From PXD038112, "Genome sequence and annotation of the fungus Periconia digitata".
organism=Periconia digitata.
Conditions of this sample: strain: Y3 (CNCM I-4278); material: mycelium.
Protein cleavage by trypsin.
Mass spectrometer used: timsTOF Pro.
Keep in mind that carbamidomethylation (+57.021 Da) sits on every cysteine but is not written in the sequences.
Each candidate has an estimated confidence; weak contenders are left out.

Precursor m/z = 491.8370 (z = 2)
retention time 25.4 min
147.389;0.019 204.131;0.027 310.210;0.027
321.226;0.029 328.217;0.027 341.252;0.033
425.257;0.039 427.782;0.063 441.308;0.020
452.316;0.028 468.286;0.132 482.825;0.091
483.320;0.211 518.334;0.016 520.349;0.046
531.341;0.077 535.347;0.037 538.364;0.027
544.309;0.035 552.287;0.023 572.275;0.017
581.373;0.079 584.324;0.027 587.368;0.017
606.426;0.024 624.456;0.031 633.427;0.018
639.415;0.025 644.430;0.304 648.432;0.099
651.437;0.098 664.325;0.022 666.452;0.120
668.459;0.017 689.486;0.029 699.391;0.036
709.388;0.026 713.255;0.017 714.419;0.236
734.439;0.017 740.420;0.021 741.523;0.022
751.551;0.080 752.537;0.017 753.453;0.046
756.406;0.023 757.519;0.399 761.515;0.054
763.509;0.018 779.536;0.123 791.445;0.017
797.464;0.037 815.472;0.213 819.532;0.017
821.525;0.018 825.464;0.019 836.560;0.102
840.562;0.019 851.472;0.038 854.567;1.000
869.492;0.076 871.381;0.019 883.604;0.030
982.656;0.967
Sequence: KPLLTLLGK
Confidence: 0.99
Molecular formula: C47H87N11O11; Mass error: +0.8 ppm; Intensity explained: 69%; Backbone bonds with an ion: 7 of 8; Source protein: Nuclear condensin complex subunit 3 C-terminal domain-containing protein (PDIGIT_LOCUS2564, A0A9W4XLK7); Organism: Periconia digitata; Measured neutral mass: 981.659 Da; Residues whose order the peaks leave open: T5-L6
Fragment assignments:
147.389;0.019(unassigned) 204.131;0.027(y2) 310.210;0.027(unassigned)
321.226;0.029(b3-H2O) 328.217;0.027(unassigned) 341.252;0.033(unassigned)
425.257;0.039(unassigned) 427.782;0.063(y8^2) 441.308;0.020(int. LLTL)
452.316;0.028(b4) 468.286;0.132(unassigned) 482.825;0.091(precursor-H2O^2)
483.320;0.211(precursor-NH3^2) 518.334;0.016(unassigned) 520.349;0.046(unassigned)
531.341;0.077(y5) 535.347;0.037(b5-H2O) 538.364;0.027(unassigned)
544.309;0.035(unassigned) 552.287;0.023(unassigned) 572.275;0.017(unassigned)
581.373;0.079(unassigned) 584.324;0.027(unassigned) 587.368;0.017(unassigned)
606.426;0.024(unassigned) 624.456;0.031(unassigned) 633.427;0.018(unassigned)
639.415;0.025(unassigned) 644.430;0.304(y6) 648.432;0.099(b6-H2O)
651.437;0.098(int. PLLTLL) 664.325;0.022(unassigned) 666.452;0.120(b6)
668.459;0.017(unassigned) 689.486;0.029(unassigned) 699.391;0.036(unassigned)
709.388;0.026(unassigned) 713.255;0.017(unassigned) 714.419;0.236(unassigned)
734.439;0.017(unassigned) 740.420;0.021(unassigned) 741.523;0.022(unassigned)
751.551;0.080(unassigned) 752.537;0.017(unassigned) 753.453;0.046(unassigned)
756.406;0.023(unassigned) 757.519;0.399(y7) 761.515;0.054(b7-H2O)
763.509;0.018(unassigned) 779.536;0.123(b7) 791.445;0.017(unassigned)
797.464;0.037(unassigned) 815.472;0.213(unassigned) 819.532;0.017(b8-NH3)
821.525;0.018(unassigned) 825.464;0.019(unassigned) 836.560;0.102(b8)
840.562;0.019(unassigned) 851.472;0.038(unassigned) 854.567;1.000(y8)
869.492;0.076(unassigned) 871.381;0.019(unassigned) 883.604;0.030(unassigned)
982.656;0.967(precursor)